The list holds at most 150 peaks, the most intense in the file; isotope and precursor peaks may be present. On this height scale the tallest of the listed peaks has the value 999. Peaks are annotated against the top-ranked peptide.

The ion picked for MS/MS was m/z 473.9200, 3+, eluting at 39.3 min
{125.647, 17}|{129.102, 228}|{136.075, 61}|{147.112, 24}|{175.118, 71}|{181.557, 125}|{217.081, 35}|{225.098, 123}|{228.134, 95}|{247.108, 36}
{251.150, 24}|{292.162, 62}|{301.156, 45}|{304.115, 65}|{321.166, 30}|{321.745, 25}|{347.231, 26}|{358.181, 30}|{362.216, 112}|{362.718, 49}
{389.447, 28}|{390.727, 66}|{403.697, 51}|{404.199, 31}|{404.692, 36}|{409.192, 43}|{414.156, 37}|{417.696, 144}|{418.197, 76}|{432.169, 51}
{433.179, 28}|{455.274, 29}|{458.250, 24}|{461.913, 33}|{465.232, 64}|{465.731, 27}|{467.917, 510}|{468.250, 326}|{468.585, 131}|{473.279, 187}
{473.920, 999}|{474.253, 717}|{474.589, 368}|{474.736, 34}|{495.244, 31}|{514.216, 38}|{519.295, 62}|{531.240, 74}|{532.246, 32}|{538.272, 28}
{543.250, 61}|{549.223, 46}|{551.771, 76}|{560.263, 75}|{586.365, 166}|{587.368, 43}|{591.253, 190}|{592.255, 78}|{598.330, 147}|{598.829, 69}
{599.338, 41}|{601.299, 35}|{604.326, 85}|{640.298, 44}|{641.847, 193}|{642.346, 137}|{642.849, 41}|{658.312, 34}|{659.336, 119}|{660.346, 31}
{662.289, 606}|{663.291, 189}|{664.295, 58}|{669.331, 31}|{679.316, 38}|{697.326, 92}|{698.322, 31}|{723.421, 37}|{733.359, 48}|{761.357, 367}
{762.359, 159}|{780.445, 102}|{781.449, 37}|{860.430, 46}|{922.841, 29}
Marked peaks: 175.12 y1+ | 586.37 y5+ | 723.42 y6+ | 362.22 y6++ | 780.45 y7+ | 390.73 y7++ | 519.30 y10++ | 598.33 y12++ | 641.85 y13++ | 225.10 b2+ | 640.30 b7+ | 697.33 b8+ | 417.70 b9++ | 538.27 b11++ | 455.27 y4-H2O+ | 679.32 b8-H2O+ | 465.23 b10-H2O++ | 669.33 a8+ | 467.92 precursor-H2O+++ | 473.92 precursor+++ | 228.13 int(GIG) | 362.72 y6++ isotope | 418.20 b9++ isotope | 465.73 b10-H2O++ isotope | 468.25 precursor-H2O+++ isotope | 468.59 precursor-H2O+++ 2nd isotope | 474.25 precursor+++ isotope | 474.59 precursor+++ 2nd isotope | 587.37 y5+ isotope | 598.83 y12++ isotope | 642.35 y13++ isotope | 642.85 y13++ 2nd isotope | 781.45 y7+ isotope
Proposed peptide: HSSASGIGHIQVAR (99%)
Modified residues: none; Elemental formula: C59H98N22O19; Monoisotopic mass: 1418.7379 Da; Mass error: +0.2 ppm; Bond coverage: 8 of 13; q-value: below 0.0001; Precursor neutral mass: 1418.738 Da; Stretches of unproven order: S3-A4, S5-I7, I10-Q11, V12-A13

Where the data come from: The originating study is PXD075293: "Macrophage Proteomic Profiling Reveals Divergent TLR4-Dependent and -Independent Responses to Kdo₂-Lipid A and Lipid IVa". The sample is from Mus musculus. The sample: strain: immortalized bone-marrow-derived macrophages (iBMDM); material: cells; genotype: wild type; treatment: Pam3CSK4 priming then transfected Kdo2-lipid A (double stimulation); time: 6 h priming then 24 h transfection. Enzyme: trypsin. Acquisition: HCD on LTQ Orbitrap Elite.